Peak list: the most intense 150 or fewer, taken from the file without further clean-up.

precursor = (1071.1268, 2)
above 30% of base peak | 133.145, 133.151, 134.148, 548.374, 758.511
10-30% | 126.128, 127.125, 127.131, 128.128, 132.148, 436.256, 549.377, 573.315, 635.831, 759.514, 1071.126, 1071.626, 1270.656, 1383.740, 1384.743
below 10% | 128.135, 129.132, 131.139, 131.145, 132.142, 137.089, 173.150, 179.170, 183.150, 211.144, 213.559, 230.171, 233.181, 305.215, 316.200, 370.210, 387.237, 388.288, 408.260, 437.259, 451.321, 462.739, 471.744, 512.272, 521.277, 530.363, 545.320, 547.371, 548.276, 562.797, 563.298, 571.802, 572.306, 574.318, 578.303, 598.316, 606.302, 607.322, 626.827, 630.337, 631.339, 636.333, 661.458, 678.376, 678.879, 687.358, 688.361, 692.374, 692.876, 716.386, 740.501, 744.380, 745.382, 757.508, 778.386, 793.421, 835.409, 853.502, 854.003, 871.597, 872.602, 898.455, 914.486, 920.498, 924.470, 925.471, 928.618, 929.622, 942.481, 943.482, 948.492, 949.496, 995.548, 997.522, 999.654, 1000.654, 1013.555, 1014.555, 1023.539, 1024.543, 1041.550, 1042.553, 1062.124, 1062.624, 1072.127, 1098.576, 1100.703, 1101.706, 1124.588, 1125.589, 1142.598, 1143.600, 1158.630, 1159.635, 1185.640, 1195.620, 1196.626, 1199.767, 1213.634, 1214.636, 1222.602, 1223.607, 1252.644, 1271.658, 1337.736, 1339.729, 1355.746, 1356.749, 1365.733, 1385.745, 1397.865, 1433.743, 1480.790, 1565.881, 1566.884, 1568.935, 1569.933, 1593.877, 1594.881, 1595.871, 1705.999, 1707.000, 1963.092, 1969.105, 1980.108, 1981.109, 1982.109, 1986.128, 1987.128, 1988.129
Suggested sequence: [TMTpro]-MHGGGPTVTAGLPLPK[TMTpro]
Probability correct: 99%
Modifications: a TMTpro tag on the N-terminus and a TMTpro tag on K16
Elemental formula: C84[13C]14H163N21[15N]4O25S
Calculated monoisotopic mass: 2140.2324 Da
Precursor mass error: +3.1 ppm
Backbone bonds with an ion: 14 of 15
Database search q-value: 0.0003
Organism: Homo sapiens
Explained peaks:
y(2): 548.374
tag reporter: 134.148
tag reporter: 133.145
tag reporter: 133.151
y(4): 758.511
tag reporter: 127.125
tag reporter: 132.148
tag reporter: 126.128
tag reporter: 127.131
prec^2: 1071.126
b(12): 1383.740
prec^2 13C: 1071.626
b(2): 573.315
y(2) 13C: 549.377
tag reporter: 128.128
b(1): 436.256
b(11)^2: 635.831
b(11): 1270.656
b(12) 13C: 1384.743
y(4) 13C: 759.514
b(5): 744.380
b(14): 1593.877
b(8): 1041.550
a(12): 1355.746
b(4): 687.358
b(3): 630.337
intact tag: 305.215
y(1): 451.321
b(14) 13C: 1594.881
b(11)^2 13C: 636.333
a(2): 545.320
a(8): 1013.555
b(10): 1213.634
tag reporter: 132.142
y(6): 928.618
a(12) 13C: 1356.749
b(11) 13C: 1271.658
y(8): 1100.703
a(14): 1565.881
b(9)-H2O: 1124.588
b(8)-H2O: 1023.539
a(1): 408.260
b(7)-H2O: 924.470
b(9): 1142.598
prec^2 13C2: 1072.127
tag reporter: 128.135
b(7): 942.481
y(7): 999.654
b(8) 13C: 1042.553
y(5): 871.597
y(15)^2: 853.502
y(3): 661.458
tag reporter: 131.139
a(14) 13C: 1566.884
b(12)^2: 692.374
b(2) 13C: 574.318
b(10)-H2O: 1195.620
b(9)-H2O^2: 562.797
b(10) 13C: 1214.636
b(5) 13C: 745.382
b(8)^2: 521.277
y(15)^2 13C: 854.003
a(8) 13C: 1014.555
prec-H2O^2 13C: 1062.624
b(8)-H2O^2: 512.272
b(10)-H2O^2: 598.316
tag reporter: 129.132
b(9) 13C: 1143.600
y(14): 1568.935
y(8) 13C: 1101.706
b(10)^2: 607.322
b(12)^2 13C: 692.876
b(11)-H2O^2: 626.827
b(9)-H2O 13C: 1125.589
y(6) 13C: 929.622
tag reporter: 131.145
prec-H2O^2: 1062.124
b(9)^2: 571.802
y(15): 1705.999
b(7) 13C: 943.482
b(12)-H2O: 1365.733
a(7): 914.486
b(13): 1480.790
b(3) 13C: 631.339
b(12) 13C2: 1385.745
int(LP): 211.144
b(4) 13C: 688.361
b(8)-H2O 13C: 1024.543
a(10): 1185.640
b(11)-H2O: 1252.644
a(5): 716.386
y(14) 13C: 1569.933
y(4)-H2O: 740.501
y(15) 13C: 1707.000
y(11): 1397.865
b(14) 13C2: 1595.871
b(10)-H2O 13C: 1196.626
b(9)-H2O^2 13C: 563.298
b(7)-H2O 13C: 925.471
y(2)-H2O: 530.363
y(9): 1199.767
b(1) 13C: 437.259
b(9)^2 13C: 572.306
y(5) 13C: 872.602
int(LP-CO): 183.150
y(7) 13C: 1000.654

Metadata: Biological source: Homo sapiens. Recorded for this sample: material: cells; health: childhood B cell precursor acute lymphoblastic leukemia; extract: soluble protein after heat treatment; fraction: 57. Digestion enzyme: trypsin. Spectra were recorded on Q Exactive HF using HCD fragmentation.